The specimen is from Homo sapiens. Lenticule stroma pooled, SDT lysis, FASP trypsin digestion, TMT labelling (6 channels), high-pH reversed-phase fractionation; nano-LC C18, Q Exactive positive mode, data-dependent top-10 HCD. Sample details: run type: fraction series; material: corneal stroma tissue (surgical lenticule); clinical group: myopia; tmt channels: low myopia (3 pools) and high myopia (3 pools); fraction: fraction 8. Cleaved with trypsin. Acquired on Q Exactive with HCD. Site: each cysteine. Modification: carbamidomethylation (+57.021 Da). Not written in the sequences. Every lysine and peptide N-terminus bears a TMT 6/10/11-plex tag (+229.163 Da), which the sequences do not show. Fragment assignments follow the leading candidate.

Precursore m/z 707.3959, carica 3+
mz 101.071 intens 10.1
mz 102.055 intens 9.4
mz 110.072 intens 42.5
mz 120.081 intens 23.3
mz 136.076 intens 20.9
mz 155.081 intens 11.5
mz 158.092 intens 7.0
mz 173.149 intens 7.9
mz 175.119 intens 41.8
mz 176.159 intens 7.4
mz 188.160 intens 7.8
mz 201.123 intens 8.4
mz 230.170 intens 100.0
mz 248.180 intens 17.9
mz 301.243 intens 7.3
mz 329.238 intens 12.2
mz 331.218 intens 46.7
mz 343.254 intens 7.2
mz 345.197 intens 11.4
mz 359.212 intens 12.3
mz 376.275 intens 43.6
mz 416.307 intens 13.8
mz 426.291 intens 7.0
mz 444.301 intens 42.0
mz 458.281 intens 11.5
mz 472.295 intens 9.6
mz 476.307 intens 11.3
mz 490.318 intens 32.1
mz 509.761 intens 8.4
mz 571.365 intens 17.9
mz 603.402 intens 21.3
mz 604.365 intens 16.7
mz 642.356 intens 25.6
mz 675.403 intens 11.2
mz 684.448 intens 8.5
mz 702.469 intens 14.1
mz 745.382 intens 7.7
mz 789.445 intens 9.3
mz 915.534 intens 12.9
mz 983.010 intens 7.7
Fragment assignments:
  101.071 immonium Q
  102.055 immonium E
  120.081 immonium F
  230.170 whole tag
  301.243 a1
  329.238 b1
  376.275 y1
  476.307 b2
  490.318 y2
  603.402 y3
  604.365 b3
  675.403 b4
  702.469 y4
  789.445 b5
ID: VFQANNDATEVVLNK
Certainty: 99%
PTMs: only the fixed ones
Theoretical neutral mass: 2119.1679 Da
Precursor mass error: -1.0 ppm
Explained intensity: 43%
Protein: Neuropilin-2 (NRP2, O60462)
Protein positions: 383-397
Species: Homo sapiens
Residues the ladder does not order: N6-V11